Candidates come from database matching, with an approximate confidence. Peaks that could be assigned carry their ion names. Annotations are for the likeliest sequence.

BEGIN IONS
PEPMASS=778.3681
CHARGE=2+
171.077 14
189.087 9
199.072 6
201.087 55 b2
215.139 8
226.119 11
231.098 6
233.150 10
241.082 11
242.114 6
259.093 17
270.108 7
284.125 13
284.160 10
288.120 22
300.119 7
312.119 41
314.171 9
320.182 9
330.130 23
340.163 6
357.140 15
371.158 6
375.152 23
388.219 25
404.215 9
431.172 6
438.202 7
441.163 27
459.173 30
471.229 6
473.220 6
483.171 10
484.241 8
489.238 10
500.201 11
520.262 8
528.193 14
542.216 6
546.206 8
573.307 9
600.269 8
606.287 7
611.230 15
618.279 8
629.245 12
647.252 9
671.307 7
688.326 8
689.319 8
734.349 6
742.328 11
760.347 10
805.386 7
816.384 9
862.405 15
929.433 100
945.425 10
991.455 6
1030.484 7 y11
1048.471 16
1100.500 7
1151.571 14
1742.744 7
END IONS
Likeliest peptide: AEGPGGGGPSGDRAASGR
Conf.: 60%
Could also be: none

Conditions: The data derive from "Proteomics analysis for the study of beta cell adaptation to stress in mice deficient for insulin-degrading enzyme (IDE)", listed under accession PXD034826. This one is from Mus musculus. The sample: strain: NOD; material: pancreatic islets. The peptides result from digestion with trypsin. The mass spectrometer used for acquisition was timsTOF. Fragment m/z values are singly charged equivalents where a charge could be assigned, and as recorded otherwise.